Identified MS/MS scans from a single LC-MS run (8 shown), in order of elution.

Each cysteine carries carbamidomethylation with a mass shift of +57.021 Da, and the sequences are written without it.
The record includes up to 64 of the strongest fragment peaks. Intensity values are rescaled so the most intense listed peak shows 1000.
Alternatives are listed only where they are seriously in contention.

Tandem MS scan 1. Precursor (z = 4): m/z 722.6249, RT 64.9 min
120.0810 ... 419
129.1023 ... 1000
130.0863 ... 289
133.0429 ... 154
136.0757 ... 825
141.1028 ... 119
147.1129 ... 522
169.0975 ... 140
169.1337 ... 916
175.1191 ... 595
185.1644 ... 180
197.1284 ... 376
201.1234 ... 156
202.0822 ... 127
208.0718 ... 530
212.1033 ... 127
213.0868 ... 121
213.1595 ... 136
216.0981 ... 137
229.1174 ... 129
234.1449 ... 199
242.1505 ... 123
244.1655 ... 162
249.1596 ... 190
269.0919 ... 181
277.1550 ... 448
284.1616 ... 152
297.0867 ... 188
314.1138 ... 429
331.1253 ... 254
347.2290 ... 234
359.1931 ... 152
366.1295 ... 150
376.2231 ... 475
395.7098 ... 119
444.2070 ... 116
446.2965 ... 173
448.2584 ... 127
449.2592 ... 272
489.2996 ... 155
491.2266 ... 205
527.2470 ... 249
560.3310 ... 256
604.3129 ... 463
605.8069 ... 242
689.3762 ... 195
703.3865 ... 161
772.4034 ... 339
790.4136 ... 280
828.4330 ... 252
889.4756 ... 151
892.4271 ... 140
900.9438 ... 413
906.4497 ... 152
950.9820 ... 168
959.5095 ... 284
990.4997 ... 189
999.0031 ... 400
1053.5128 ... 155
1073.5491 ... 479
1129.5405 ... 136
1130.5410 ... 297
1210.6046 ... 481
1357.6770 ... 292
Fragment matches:
175.12  y1
560.33  y4
689.38  y5
959.51  y8
1073.55  y9
1210.60  y10
605.81  y10^2
1357.68  y11
900.94  y15^2
999.00  y17^2
491.23  b4
604.31  b5
703.39  b6
790.41  b7
395.71  b7^2
889.48  b8
892.43  y15-NH3^2
990.50  y17-NH3^2
772.40  b7-H2O
284.16  internal-SVP
331.13  internal-SNE
444.21  internal-SNEL
527.25  internal-PVSNE
120.08  F immonium
Likeliest peptide: KM[+15.9949]SQLVSVPVSNELFHNGNVEAWKR isolated at M+2 (almost certain)

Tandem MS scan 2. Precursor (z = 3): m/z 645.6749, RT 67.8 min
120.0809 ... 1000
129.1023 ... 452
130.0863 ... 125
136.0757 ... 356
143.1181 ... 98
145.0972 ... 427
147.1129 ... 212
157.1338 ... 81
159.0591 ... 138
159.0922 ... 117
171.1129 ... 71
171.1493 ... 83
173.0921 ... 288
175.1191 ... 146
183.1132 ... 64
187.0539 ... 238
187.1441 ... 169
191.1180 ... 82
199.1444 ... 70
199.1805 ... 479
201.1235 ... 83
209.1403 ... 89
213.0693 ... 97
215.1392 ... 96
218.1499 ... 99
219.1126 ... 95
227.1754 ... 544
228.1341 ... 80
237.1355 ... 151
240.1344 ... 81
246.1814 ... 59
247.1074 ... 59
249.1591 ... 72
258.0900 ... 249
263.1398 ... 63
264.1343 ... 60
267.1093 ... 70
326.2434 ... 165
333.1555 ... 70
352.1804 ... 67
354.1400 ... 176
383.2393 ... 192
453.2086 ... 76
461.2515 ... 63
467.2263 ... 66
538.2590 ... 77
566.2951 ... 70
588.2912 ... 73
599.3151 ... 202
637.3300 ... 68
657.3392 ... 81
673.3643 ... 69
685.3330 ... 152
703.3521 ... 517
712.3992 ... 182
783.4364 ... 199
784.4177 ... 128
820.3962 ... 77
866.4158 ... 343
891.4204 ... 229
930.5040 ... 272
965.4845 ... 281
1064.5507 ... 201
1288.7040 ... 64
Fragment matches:
147.11  y1
246.18  y2
383.24  y3
599.32  y5
712.40  y6
783.44  y7
930.50  y8
173.09  b2
891.42  b8
129.10  y1-H2O
130.09  y1-NH3
703.35  b13-NH3^2
145.10  a2
333.16  internal-FNA
354.14  internal-SEH
453.21  internal-SEHV
461.25  internal-KFNA
467.23  internal-LSEH
120.08  F immonium
Likeliest peptide: TAEEKFNAIFALSEHVK isolated at M+1 (almost certain)

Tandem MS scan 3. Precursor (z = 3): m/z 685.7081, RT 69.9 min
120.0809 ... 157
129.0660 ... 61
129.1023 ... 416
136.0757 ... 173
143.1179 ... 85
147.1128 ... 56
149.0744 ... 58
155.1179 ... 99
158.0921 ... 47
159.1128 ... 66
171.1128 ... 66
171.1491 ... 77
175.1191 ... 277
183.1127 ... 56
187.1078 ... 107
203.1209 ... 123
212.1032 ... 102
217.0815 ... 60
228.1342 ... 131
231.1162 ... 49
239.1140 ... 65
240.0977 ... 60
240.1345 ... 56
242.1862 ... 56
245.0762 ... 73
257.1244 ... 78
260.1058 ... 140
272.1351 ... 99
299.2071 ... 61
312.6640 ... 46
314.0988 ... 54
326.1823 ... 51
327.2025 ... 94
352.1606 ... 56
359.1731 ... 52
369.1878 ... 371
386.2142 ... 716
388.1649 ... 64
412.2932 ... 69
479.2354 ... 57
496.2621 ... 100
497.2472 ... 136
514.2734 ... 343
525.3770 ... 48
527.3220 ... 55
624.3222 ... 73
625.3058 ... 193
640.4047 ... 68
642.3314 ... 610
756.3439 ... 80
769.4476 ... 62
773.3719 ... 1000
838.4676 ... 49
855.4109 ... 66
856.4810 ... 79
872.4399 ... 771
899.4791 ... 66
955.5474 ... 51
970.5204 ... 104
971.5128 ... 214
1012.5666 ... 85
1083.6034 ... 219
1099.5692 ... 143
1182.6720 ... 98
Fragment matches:
175.12  y1
386.21  y3
514.27  y4
642.33  y5
773.37  y6
872.44  y7
971.51  y8
1099.57  y10
242.19  b2
299.21  b3
412.29  b4
525.38  b5
640.40  b6
769.45  b7
856.48  b8
955.55  b9
1012.57  b10
1083.60  b11
1182.67  b12
158.09  y1-NH3
272.14  y2-NH3
369.19  y3-NH3
496.26  y4-H2O
497.25  y4-NH3
625.31  y5-NH3
756.34  y6-NH3
855.41  y7-NH3
838.47  b8-H2O
129.07  internal-GA
143.12  internal-GL-CO
159.11  internal-SV-CO
171.11  internal-GL
187.11  internal-SV
203.12  internal-VM-CO
212.10  internal-PN
217.08  internal-ES
228.13  internal-VGA
231.12  internal-VM
245.08  internal-DE
257.12  internal-QQ
260.11  internal-MQ
327.20  internal-VGAV
359.17  internal-VMQ
388.16  internal-MQQ
Likeliest peptide: IKGLLDESVGAVVMQQPNR isolated at M+1 (almost certain)

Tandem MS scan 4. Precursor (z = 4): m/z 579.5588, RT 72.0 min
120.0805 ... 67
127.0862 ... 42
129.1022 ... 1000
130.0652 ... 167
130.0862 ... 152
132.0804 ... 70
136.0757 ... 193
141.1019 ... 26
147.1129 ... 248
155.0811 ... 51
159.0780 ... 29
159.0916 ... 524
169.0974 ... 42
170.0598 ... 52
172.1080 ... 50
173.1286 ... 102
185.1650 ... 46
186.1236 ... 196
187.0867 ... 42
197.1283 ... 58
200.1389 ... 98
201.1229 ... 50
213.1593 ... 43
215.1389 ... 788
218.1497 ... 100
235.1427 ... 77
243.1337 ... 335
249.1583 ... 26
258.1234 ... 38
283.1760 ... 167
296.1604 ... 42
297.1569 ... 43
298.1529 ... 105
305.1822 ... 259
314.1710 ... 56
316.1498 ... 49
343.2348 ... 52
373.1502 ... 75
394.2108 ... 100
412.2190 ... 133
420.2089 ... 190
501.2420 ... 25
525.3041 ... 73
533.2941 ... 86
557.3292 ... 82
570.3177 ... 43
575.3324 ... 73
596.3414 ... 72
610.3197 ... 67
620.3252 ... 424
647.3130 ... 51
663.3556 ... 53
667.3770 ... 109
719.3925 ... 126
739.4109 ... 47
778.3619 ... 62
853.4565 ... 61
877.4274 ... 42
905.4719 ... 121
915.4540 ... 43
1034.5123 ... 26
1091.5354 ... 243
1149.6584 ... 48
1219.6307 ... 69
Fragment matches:
147.11  y1
218.15  y2
305.18  y3
420.21  y4
533.29  y5
620.33  y6
719.39  y7
905.47  y8
1034.51  y9
1091.54  y10
1219.63  y11
610.32  y11^2
243.13  b2
525.30  b5
129.10  y1-H2O
130.09  y1-NH3
200.14  y2-H2O
201.12  y2-NH3
215.14  a2
127.09  internal-PG-CO
155.08  internal-PG
159.08  internal-SA
186.12  internal-GK
258.12  internal-AW
283.18  internal-PGK
296.16  internal-ELA-H2O
314.17  internal-ELA
316.15  internal-SLD
373.15  internal-GEW
412.22  internal-EPGK
501.24  internal-WKGE
596.34  internal-PGKELA
159.09  W immonium
Likeliest peptide: IEPGKELAAWKGEWVSLDSAK isolated at M+1 (almost certain)

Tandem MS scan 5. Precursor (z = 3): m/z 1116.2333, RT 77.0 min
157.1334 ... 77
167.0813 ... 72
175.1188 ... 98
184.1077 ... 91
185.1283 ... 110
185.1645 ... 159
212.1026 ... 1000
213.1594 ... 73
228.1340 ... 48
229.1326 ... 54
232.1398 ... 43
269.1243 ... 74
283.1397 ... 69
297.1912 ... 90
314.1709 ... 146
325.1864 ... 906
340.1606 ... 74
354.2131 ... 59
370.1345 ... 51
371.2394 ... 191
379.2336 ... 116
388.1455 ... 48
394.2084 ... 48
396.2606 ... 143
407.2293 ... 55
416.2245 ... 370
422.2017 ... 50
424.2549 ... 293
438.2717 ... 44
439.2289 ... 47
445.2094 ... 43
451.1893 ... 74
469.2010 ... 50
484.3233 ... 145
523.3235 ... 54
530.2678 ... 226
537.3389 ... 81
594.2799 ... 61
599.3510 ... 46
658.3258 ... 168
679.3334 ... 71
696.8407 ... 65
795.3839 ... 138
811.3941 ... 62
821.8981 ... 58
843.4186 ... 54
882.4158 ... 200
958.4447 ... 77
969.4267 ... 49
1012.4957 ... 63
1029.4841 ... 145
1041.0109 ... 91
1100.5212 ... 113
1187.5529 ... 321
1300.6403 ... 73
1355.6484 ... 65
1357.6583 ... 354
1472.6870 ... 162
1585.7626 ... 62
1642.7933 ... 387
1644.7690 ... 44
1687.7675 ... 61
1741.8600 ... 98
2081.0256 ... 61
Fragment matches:
175.12  y1
232.14  y2
416.22  y4
530.27  y5
658.33  y6
795.38  y7
882.42  y8
1029.48  y9
1100.52  y10
1187.55  y11
594.28  y11^2
1300.64  y12
1357.66  y13
679.33  y13^2
1472.69  y14
1585.76  y15
1642.79  y16
821.90  y16^2
1741.86  y17
1012.50  y20^2
2081.03  y21
1041.01  y21^2
1355.65  y28^2
213.16  b2
424.25  b4
537.34  b5
407.23  b4-NH3
185.16  a2
396.26  a4
184.11  internal-PN-CO
212.10  internal-PN
228.13  internal-NL
269.12  internal-GPN
283.14  internal-PNA
325.19  internal-LPN
340.16  internal-QNP
438.27  internal-LPNL
439.23  internal-PNAVG
Likeliest peptide: VLPNLVGGSADLEGPNAVGLDGISAFSHQNPSGR isolated at M+1 (almost certain)

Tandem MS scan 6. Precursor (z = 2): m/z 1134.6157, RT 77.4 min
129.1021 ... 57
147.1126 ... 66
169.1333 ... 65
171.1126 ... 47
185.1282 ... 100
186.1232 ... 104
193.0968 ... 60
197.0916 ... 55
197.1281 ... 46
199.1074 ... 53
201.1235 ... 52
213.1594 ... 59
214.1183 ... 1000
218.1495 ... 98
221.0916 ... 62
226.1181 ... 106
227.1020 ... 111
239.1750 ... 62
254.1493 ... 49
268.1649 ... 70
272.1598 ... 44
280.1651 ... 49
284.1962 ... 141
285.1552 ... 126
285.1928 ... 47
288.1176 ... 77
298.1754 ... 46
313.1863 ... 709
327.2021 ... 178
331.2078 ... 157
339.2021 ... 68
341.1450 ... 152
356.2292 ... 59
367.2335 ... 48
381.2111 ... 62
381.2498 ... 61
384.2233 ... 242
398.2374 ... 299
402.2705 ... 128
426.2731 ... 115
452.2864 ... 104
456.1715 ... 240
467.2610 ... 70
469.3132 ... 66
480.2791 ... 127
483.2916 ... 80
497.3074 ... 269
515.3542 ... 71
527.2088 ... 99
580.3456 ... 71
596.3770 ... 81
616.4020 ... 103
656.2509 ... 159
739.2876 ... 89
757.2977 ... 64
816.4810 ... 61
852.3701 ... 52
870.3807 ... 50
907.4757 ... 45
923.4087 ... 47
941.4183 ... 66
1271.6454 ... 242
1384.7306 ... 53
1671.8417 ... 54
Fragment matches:
147.11  y1
218.15  y2
402.27  y4
515.35  y5
616.40  y6
816.48  y8
1271.65  y12
1384.73  y13
1671.84  y16
214.12  b2
313.19  b3
426.27  b4
497.31  b5
596.38  b6
129.10  y1-H2O
201.12  y2-NH3
197.09  b2-NH3
480.28  b5-NH3
186.12  a2
285.19  a3
469.31  a5
171.11  internal-AV
185.13  internal-IA
213.16  internal-VI
226.12  internal-PQ
254.15  internal-AVT-H2O
272.16  internal-AVT
284.20  internal-VIA
288.12  internal-TAD
327.20  internal-NVI
339.20  internal-LPQ
341.15  internal-PQD
398.24  internal-NVIA
456.17  internal-PQDD
527.21  internal-PQDDA
656.25  internal-PQDDAE
Likeliest peptide: VNVIAVTADLPQDDAETLALAK isolated at M+1 (almost certain)

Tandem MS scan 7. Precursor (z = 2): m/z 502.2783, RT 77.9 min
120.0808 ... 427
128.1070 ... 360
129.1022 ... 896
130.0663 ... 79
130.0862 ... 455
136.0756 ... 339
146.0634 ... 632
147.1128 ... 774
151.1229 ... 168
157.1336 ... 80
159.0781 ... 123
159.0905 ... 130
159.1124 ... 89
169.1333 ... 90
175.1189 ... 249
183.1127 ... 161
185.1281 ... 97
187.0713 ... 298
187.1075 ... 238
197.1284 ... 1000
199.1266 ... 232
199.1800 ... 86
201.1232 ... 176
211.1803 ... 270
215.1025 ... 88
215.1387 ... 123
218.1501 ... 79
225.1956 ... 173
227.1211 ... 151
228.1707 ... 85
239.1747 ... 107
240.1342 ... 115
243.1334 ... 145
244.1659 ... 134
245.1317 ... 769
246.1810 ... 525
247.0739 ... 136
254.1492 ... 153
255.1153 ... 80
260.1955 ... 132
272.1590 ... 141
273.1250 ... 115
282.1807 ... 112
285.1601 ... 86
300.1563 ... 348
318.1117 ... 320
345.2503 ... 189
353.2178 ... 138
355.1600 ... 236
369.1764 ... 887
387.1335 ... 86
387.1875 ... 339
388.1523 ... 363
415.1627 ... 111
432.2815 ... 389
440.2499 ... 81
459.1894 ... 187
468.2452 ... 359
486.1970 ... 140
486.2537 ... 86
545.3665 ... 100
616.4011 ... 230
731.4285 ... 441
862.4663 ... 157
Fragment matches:
147.11  y1
246.18  y2
345.25  y3
432.28  y4
545.37  y5
616.40  y6
731.43  y7
862.47  y8
273.13  b2
388.15  b3
459.19  b4
129.10  y1-H2O
130.09  y1-NH3
228.17  y2-H2O
255.12  b2-H2O
245.13  a2
254.15  internal-ALS-H2O
272.16  internal-ALS
300.16  internal-DAL
318.11  internal-MDA
387.19  internal-DALS
Likeliest peptide: [+42.0106]-VMDALSVVK (highly likely)

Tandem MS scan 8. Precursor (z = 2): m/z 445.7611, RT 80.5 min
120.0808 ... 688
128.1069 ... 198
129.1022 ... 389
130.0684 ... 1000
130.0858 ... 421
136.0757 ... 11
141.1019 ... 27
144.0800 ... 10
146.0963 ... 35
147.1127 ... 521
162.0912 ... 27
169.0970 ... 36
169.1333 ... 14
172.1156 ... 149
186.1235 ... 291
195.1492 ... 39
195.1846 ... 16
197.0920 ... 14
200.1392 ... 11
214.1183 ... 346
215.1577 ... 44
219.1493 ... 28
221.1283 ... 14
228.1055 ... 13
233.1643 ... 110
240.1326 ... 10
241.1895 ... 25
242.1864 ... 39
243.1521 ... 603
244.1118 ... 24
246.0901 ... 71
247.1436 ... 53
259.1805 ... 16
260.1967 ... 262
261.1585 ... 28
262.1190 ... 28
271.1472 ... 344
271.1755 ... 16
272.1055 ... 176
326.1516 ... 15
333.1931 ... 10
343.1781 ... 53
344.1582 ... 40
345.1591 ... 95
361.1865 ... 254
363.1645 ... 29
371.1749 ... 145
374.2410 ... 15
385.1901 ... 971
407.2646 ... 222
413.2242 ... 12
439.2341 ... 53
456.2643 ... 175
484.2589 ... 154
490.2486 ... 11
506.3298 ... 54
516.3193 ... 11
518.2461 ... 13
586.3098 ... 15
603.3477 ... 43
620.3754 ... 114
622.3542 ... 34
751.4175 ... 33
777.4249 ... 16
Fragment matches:
147.11  y1
260.20  y2
407.26  y3
506.33  y4
620.38  y5
751.42  y6
271.15  b2
385.19  b3
484.26  b4
129.10  y1-H2O
130.09  y1-NH3
242.19  y2-H2O
603.35  y5-NH3
243.15  a2
456.26  a4
186.12  internal-NV-CO
214.12  internal-NV
219.15  internal-VF-CO
233.16  internal-FL-CO
246.09  internal-MN
247.14  internal-VF
261.16  internal-FL
345.16  internal-MNV
361.19  internal-NVF
120.08  F immonium
Likeliest peptide: [+26.0157]-LMNVFLK (highly likely)

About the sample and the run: The sample was obtained from Treponema denticola ATCC 35405. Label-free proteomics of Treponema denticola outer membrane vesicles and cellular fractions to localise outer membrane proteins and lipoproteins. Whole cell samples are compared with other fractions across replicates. Conditions of this sample: strain: ATCC 35405. Digestion enzyme: trypsin. Tandem mass spectra were obtained on Q Exactive.